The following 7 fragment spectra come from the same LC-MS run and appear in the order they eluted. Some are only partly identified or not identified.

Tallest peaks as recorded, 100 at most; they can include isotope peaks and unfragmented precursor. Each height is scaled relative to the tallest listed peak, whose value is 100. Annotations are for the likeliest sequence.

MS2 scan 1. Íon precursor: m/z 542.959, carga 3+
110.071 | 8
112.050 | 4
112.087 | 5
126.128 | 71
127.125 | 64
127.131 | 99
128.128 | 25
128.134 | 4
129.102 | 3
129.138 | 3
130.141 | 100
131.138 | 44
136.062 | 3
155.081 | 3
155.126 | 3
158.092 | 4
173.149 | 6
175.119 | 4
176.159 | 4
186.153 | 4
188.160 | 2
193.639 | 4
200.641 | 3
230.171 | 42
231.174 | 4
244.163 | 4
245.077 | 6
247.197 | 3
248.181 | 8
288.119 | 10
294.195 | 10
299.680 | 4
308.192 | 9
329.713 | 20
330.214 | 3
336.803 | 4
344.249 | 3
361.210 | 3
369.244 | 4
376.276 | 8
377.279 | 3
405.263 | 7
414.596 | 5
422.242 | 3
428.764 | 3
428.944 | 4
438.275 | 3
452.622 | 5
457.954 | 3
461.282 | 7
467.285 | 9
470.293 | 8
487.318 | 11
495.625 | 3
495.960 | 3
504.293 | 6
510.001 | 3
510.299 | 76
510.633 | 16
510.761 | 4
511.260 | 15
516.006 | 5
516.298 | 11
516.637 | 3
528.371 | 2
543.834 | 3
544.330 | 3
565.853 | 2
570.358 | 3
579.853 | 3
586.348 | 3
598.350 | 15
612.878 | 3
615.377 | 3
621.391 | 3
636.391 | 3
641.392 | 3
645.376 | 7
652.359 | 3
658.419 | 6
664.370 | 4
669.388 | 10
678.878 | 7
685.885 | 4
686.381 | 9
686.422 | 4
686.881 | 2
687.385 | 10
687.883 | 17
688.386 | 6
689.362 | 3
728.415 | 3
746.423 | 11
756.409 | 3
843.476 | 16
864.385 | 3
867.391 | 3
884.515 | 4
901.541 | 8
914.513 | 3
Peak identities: 193.639 [b(1)++ +(+229.16)-R], 487.318 [b(2) +T], 244.163 [b(2)++], 615.377 [b(3) +Q], 308.192 [b(3)++], 884.515 [b(6) +APT], 621.391 [b(7)++ +K(+229.16)], 288.119 [y(3)-H3PO4], 645.376 [y(4)-H3PO4], 746.423 [y(5)-H3PO4], 843.476 [y(6)-H3PO4], 422.242 [y(6)-H3PO4++], 914.513 [y(7)-H3PO4], 470.293 [b(2)-NH3], 598.350 [b(3)-NH3], 299.680 [b(3)-NH3++], 669.388 [b(4)-NH3], 612.878 [b(7)-NH3++], 510.299 [precursor-H3PO4+++], 112.087 [R-NH3 immonium], 230.171 [cleaved tag], 126.128 [reporter ion], 127.125 [reporter ion], 127.131 [reporter ion], 128.128 [reporter ion], 128.134 [reporter ion], 129.138 [reporter ion], 130.141 [reporter ion], 131.138 [reporter ion], 231.174 [cleaved tag isotope], 510.633 [precursor-H3PO4+++ isotope]
Candidate: (+229.16)-RTQAPTK(+229.16)AS(+79.97)E
Probability correct: 99%
Calculated monoisotopic mass: 1625.8544 Da
Bond coverage: 5 of 9
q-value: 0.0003
From protein: Large ribosomal subunit protein eL29 (RPL29, P47914)
Observed mass: 1625.855 Da

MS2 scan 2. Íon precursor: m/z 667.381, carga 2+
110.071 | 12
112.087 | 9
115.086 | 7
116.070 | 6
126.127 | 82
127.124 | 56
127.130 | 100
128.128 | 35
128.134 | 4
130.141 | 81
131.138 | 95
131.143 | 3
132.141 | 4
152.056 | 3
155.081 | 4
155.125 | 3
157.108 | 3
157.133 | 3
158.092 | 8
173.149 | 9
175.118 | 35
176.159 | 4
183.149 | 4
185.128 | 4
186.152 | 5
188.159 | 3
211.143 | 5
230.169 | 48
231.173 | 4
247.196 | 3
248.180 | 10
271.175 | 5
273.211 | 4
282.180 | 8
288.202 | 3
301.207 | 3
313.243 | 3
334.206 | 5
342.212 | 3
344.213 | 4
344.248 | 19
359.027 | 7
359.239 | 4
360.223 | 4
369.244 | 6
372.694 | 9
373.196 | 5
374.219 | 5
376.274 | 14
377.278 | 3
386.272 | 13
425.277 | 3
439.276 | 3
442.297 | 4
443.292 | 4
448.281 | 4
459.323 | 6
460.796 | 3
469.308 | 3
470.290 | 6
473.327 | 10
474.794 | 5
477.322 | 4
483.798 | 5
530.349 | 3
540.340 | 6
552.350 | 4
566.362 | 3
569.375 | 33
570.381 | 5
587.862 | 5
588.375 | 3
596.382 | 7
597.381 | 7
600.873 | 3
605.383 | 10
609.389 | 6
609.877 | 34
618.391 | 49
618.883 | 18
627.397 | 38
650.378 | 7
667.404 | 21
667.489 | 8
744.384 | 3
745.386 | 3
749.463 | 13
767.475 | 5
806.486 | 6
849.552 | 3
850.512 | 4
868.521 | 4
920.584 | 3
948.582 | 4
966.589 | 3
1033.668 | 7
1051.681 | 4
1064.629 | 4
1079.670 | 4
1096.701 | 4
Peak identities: 175.118 [y(1) +R], 288.202 [y(2) +L], 359.239 [y(3) +A], 569.375 [y(5) +PL], 386.272 [b(1) +(+229.16)-R], 157.108 [y(1)-H2O], 158.092 [y(1)-NH3], 271.175 [y(2)-NH3], 342.212 [y(3)-NH3], 552.350 [y(5)-NH3], 749.463 [y(7)-H3PO4], 850.512 [y(8)-H3PO4], 469.308 [b(2)-H2O], 470.290 [b(2)-NH3], 566.362 [b(3)-H2O], 334.206 [b(4)-H3PO4++], 439.276 [b(6)-H3PO4++], 948.582 [b(7)-H3PO4], 474.794 [b(7)-H3PO4++], 459.323 [a(2)], 618.391 [precursor-H3PO4++], 282.180 [int(PLA)], 112.087 [R-NH3 immonium], 230.169 [cleaved tag], 126.127 [reporter ion], 127.124 [reporter ion], 127.130 [reporter ion], 128.128 [reporter ion], 128.134 [reporter ion], 130.141 [reporter ion], 131.138 [reporter ion], 131.143 [reporter ion], 132.141 [reporter ion isotope], 231.173 [cleaved tag isotope], 570.381 [y(5) isotope]
Candidate: (+229.16)-RTPT(+79.97)PLALR
Probability correct: 80%
Alternatives: (+229.16)-RT(+79.97)PTPLALR, 15%
These differ only in where the modification sits.
From protein: Ankyrin-1 (ANK1, P16157)
Observed mass: 1332.747 Da

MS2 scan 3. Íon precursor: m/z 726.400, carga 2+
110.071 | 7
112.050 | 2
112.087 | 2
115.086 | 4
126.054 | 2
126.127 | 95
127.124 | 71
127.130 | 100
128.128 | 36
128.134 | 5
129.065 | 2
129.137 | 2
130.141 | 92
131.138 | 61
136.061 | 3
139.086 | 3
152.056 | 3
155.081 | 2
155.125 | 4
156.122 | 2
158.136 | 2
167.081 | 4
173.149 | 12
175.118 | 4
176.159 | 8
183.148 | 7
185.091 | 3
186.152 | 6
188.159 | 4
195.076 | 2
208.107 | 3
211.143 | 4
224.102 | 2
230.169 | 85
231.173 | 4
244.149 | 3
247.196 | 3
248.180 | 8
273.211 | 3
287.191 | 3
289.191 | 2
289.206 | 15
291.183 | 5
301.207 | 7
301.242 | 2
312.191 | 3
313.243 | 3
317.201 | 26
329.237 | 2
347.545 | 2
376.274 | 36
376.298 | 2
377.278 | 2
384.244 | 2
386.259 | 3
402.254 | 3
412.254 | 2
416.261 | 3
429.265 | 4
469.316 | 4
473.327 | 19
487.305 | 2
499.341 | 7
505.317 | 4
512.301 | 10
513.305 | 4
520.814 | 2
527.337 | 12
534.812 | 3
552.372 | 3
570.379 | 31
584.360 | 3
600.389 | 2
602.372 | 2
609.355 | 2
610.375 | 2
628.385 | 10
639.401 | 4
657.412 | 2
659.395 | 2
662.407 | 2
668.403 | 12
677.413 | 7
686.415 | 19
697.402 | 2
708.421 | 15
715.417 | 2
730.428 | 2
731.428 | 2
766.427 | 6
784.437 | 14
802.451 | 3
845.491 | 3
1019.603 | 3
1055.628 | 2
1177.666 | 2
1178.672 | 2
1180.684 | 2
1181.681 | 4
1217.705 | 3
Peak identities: 376.274 [y(1) +K(+229.16)], 473.327 [y(2) +P], 570.379 [y(3) +P], 317.201 [b(1) +(+229.16)-S], 527.337 [b(3) +PI], 628.385 [b(4) +T], 715.417 [b(5) +S], 552.372 [y(3)-H2O], 639.401 [y(4)-H3PO4], 610.375 [b(4)-H2O], 697.402 [b(5)-H2O], 784.437 [b(6)-H3PO4], 289.206 [a(1)], 386.259 [a(2)], 499.341 [a(3)], 600.389 [a(4)], 677.413 [precursor-H3PO4++], 312.191 [int(PIT)], 230.169 [cleaved tag], 126.127 [reporter ion], 127.124 [reporter ion], 127.130 [reporter ion], 128.128 [reporter ion], 128.134 [reporter ion], 129.137 [reporter ion], 130.141 [reporter ion], 131.138 [reporter ion], 231.173 [cleaved tag isotope], 377.278 [y(1) isotope]
Candidate: (+229.16)-SPITSS(+79.97)PPK(+229.16)
Probability correct: 90%
Alternatives: (+229.16)-SPITS(+79.97)SPPK(+229.16), 5%
These differ only in where the modification sits.
Calculated monoisotopic mass: 1450.7838 Da
Bond coverage: 7 of 8
From protein: Protein lin-52 homolog (LIN52, Q52LA3)
Observed mass: 1450.785 Da

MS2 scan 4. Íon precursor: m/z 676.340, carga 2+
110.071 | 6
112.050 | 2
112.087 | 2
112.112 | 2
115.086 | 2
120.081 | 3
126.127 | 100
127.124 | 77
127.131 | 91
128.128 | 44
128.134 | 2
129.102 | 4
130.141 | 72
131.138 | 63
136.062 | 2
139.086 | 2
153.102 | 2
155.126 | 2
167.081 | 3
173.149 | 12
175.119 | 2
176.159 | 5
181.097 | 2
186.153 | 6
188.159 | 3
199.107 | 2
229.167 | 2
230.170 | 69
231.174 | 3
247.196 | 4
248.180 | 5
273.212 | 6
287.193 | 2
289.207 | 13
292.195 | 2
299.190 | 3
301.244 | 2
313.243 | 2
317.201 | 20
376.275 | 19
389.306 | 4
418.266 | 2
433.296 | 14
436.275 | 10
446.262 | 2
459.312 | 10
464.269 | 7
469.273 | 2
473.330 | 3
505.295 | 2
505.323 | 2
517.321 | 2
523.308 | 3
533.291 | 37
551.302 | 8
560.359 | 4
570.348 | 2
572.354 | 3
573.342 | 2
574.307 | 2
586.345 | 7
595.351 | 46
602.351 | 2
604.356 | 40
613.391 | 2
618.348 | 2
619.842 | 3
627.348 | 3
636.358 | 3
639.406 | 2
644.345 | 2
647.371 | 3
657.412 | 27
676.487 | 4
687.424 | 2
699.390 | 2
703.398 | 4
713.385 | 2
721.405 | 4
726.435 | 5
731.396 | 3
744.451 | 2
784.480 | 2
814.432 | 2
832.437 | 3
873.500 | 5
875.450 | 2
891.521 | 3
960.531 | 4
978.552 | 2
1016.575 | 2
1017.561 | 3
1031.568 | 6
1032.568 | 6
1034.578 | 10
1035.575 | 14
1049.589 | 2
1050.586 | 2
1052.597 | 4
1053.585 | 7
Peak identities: 376.275 [y(1) +K(+229.16)], 523.308 [y(2) +M(+15.99)], 721.405 [y(4) +PT], 317.201 [b(1) +(+229.16)-S], 464.269 [b(2) +F], 459.312 [y(2)-CH4SO], 505.295 [y(2)-H2O], 560.359 [y(3)-CH4SO], 657.412 [y(4)-CH4SO], 703.398 [y(4)-H2O], 446.262 [b(2)-H2O], 533.291 [b(3)-H3PO4], 731.396 [b(5)-H3PO4], 289.207 [a(1)], 436.275 [a(2)], 627.348 [precursor-H3PO4++], 120.081 [F immonium], 230.170 [cleaved tag], 126.127 [reporter ion], 127.124 [reporter ion], 127.131 [reporter ion], 128.128 [reporter ion], 128.134 [reporter ion], 130.141 [reporter ion], 131.138 [reporter ion], 231.174 [cleaved tag isotope]
Candidate: (+229.16)-SFS(+79.97)PTM(+15.99)K(+229.16)
Probability correct: 95%
Alternatives: (+229.16)-SFSPT(+79.97)M(+15.99)K(+229.16), 5%
These differ only in where the modification sits.
Calculated monoisotopic mass: 1350.6660 Da
Bond coverage: 5 of 6
From protein: Protein strawberry notch homolog 1 (SBNO1, A3KN83)
Observed mass: 1350.665 Da

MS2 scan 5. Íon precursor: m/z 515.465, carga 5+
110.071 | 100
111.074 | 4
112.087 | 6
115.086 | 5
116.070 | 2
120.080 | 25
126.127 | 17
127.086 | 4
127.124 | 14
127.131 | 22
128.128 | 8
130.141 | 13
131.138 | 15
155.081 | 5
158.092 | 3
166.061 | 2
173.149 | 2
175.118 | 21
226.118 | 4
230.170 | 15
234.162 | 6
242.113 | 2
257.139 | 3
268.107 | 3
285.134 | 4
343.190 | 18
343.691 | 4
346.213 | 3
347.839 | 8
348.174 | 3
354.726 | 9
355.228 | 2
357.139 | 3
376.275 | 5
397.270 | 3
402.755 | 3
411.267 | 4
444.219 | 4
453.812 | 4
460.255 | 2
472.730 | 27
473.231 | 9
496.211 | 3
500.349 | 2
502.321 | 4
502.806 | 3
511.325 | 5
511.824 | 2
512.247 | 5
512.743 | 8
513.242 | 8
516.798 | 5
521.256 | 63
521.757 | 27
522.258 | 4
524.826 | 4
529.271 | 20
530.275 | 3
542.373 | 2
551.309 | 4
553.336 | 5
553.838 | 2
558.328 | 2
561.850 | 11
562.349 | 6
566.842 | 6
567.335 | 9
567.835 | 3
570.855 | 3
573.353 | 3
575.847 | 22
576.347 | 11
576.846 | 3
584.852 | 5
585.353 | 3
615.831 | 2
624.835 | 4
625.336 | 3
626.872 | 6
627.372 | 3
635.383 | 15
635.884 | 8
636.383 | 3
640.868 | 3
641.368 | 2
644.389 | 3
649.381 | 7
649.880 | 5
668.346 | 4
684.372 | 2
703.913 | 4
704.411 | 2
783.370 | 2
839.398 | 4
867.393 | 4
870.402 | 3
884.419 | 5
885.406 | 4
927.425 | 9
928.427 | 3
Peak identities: 175.118 [y(1) +R], 529.271 [y(4) +PQE], 343.190 [y(5)++ +R], 444.219 [y(7)++ +SD], 472.730 [y(8)++ +G], 521.256 [y(9)++ +P], 347.839 [y(9)+++], 542.373 [b(2) +(+229.16)-RR], 460.255 [b(5)++ +PS(+79.97)L], 624.835 [b(8)++ +LSE], 158.092 [y(1)-NH3], 512.247 [y(4)-NH3], 668.346 [y(5)-NH3], 783.370 [y(6)-NH3], 870.402 [y(7)-NH3], 927.425 [y(8)-NH3], 512.743 [y(9)-NH3++], 354.726 [b(4)-H3PO4++], 411.267 [b(5)-H3PO4++], 511.325 [b(7)-H3PO4++], 551.309 [b(7)-H2O++], 575.847 [b(8)-H3PO4++], 615.831 [b(8)-H2O++], 649.381 [b(9)-H3PO4++], 127.086 [int(PG-CO)], 155.081 [int(PG)], 226.118 [int(PQ)], 242.113 [int(PGS)], 257.139 [int(FH-CO)], 285.134 [int(FH)], 357.139 [int(PGSD)], 513.242 [int(PGSDR)], 110.071 [H immonium], 112.087 [R-NH3 immonium], 120.080 [F immonium], 230.170 [cleaved tag], 126.127 [reporter ion], 127.124 [reporter ion], 127.131 [reporter ion], 128.128 [reporter ion], 130.141 [reporter ion], 131.138 [reporter ion], 111.074 [H immonium isotope], 343.691 [y(5)++ isotope], 348.174 [y(9)+++ isotope], 355.228 [b(4)-H3PO4++ isotope], 473.231 [y(8)++ isotope], 511.824 [b(7)-H3PO4++ isotope], 521.757 [y(9)++ isotope], 522.258 [y(9)++ 2nd isotope], 530.275 [y(4) isotope], 576.347 [b(8)-H3PO4++ isotope], 576.846 [b(8)-H3PO4++ 2nd isotope], 625.336 [b(8)++ isotope], 649.880 [b(9)-H3PO4++ isotope], 928.427 [y(8)-NH3 isotope]
Candidate: (+229.16)-RRPS(+79.97)LLSEFHPGSDRPQER
Probability correct: 99%
Calculated monoisotopic mass: 2572.2863 Da
Bond coverage: 9 of 18
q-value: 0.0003
From protein: Nuclear receptor corepressor 1 (NCOR1, O75376)
Observed mass: 2572.289 Da

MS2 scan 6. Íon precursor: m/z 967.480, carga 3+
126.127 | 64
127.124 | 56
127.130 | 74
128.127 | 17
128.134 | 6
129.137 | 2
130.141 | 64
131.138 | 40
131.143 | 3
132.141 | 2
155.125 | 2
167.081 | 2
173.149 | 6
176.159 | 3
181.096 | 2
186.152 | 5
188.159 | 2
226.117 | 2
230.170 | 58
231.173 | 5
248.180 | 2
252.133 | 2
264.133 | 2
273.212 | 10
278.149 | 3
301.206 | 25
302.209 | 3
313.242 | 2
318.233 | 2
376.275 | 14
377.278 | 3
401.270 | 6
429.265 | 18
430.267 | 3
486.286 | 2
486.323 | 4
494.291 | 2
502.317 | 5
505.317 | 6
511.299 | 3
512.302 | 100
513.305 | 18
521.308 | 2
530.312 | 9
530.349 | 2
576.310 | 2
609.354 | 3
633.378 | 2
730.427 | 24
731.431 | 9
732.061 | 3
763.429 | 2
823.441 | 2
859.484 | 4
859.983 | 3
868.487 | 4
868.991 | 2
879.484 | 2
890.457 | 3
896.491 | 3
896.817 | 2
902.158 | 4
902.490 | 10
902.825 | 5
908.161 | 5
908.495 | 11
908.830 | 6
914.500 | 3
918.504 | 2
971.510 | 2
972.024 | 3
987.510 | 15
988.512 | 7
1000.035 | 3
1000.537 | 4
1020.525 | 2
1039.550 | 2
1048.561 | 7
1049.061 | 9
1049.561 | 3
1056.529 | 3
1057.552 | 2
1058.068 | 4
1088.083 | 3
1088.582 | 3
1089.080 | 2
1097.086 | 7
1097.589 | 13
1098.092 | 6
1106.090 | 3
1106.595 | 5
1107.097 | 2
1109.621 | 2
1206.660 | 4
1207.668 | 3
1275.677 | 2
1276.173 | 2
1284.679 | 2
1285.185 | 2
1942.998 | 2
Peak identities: 376.275 [y(1) +K(+229.16)], 505.317 [y(2) +E], 633.378 [y(3) +Q], 730.427 [y(4) +P], 890.457 [y(5) +C(+57.02)], 987.510 [y(6) +P], 301.206 [b(1) +(+229.16)-A], 429.265 [b(2) +Q], 1056.529 [y(7)-H3PO4], 879.484 [y(12)-H3PO4++], 1000.035 [y(15)-H3PO4++], 1048.561 [y(16)-H3PO4++], 1097.086 [y(17)-H3PO4++], 512.302 [b(3)-H3PO4], 609.354 [b(4)-H3PO4], 763.429 [b(6)-H3PO4], 273.212 [a(1)], 401.270 [a(2)], 226.117 [int(PQ)], 252.133 [int(PPG)], 502.317 [int(GSK(+229.16))], 230.170 [cleaved tag], 126.127 [reporter ion], 127.124 [reporter ion], 127.130 [reporter ion], 128.127 [reporter ion], 128.134 [reporter ion], 129.137 [reporter ion], 130.141 [reporter ion], 131.138 [reporter ion], 131.143 [reporter ion], 132.141 [reporter ion isotope], 231.173 [cleaved tag isotope], 302.209 [b(1) isotope], 377.278 [y(1) isotope], 430.267 [b(2) isotope], 513.305 [b(3)-H3PO4 isotope], 731.431 [y(4) isotope], 988.512 [y(6) isotope], 1000.537 [y(15)-H3PO4++ isotope], 1049.061 [y(16)-H3PO4++ isotope], 1049.561 [y(16)-H3PO4++ 2nd isotope], 1097.589 [y(17)-H3PO4++ isotope], 1098.092 [y(17)-H3PO4++ 2nd isotope]
Candidate: (+229.16)-AQT(+79.97)PPGPSLSGSK(+229.16)S(+79.97)PC(+57.02)PQEK(+229.16)
Probability correct: 80%
Alternatives: (+229.16)-AQT(+79.97)PPGPSLSGS(+79.97)K(+229.16)SPC(+57.02)PQEK(+229.16), 15%
These differ only in where the modification sits.
From protein: Serine/arginine repetitive matrix protein 2 (SRRM2, Q9UQ35)
Observed mass: 2899.418 Da

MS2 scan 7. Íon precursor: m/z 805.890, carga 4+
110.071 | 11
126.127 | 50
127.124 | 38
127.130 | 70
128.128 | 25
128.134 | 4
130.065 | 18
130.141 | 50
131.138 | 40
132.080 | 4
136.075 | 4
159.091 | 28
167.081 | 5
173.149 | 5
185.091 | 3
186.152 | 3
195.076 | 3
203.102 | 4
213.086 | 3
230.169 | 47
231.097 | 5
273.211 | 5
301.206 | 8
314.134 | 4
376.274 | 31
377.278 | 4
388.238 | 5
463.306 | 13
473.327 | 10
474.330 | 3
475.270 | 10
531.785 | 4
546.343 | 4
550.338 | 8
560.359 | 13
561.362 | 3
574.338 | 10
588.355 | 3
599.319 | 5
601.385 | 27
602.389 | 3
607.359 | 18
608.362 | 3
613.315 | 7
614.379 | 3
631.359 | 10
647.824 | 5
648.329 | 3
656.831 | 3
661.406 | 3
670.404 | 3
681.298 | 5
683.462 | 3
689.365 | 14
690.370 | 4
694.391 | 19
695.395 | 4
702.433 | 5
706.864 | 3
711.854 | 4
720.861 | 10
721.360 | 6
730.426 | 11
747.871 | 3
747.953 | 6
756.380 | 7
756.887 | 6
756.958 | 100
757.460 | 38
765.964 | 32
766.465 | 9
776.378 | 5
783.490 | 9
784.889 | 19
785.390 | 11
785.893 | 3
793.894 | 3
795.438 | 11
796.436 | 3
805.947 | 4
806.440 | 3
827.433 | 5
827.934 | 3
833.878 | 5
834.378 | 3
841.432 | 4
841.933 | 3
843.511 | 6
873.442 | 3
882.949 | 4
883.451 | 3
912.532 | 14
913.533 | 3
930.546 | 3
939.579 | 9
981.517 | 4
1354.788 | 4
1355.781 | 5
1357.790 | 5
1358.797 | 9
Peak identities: 376.274 [y(1) +K(+229.16)], 463.306 [y(2) +S], 550.338 [y(3) +S], 607.359 [y(4) +G], 694.391 [y(5) +S], 795.438 [y(6) +T], 981.517 [y(7) +W], 614.379 [b(3) +(+229.16)-RVE], 833.878 [b(12)++], 531.785 [b(7)-H3PO4++], 613.315 [b(8)-H3PO4++], 656.831 [b(9)-H3PO4++], 720.861 [b(10)-H3PO4++], 756.380 [b(11)-H3PO4++], 784.889 [b(12)-H3PO4++], 841.432 [b(13)-H3PO4++], 110.071 [H immonium], 136.075 [Y immonium], 159.091 [W immonium], 230.169 [cleaved tag], 126.127 [reporter ion], 127.124 [reporter ion], 127.130 [reporter ion], 128.128 [reporter ion], 128.134 [reporter ion], 130.141 [reporter ion], 131.138 [reporter ion], 377.278 [y(1) isotope], 608.362 [y(4) isotope], 695.395 [y(5) isotope], 721.360 [b(10)-H3PO4++ isotope], 756.887 [b(11)-H3PO4++ isotope], 785.390 [b(12)-H3PO4++ isotope], 785.893 [b(12)-H3PO4++ 2nd isotope], 796.436 [y(6) isotope], 834.378 [b(12)++ isotope], 841.933 [b(13)-H3PO4++ isotope]
Candidate: (+229.16)-RVEHNQS(+79.97)YSQAGITETEWTSGSSK(+229.16)
Probability correct: 98%
Calculated monoisotopic mass: 3219.5239 Da
Bond coverage: 9 of 23
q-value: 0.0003
From protein: Lamina-associated polypeptide 2, isoforms beta/gamma (TMPO, P42167)
Observed mass: 3219.531 Da

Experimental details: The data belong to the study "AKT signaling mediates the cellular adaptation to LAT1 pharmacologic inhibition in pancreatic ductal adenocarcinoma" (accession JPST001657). The sample material stems from Homo sapiens. Protease used: trypsin. Spectra from Q Exactive.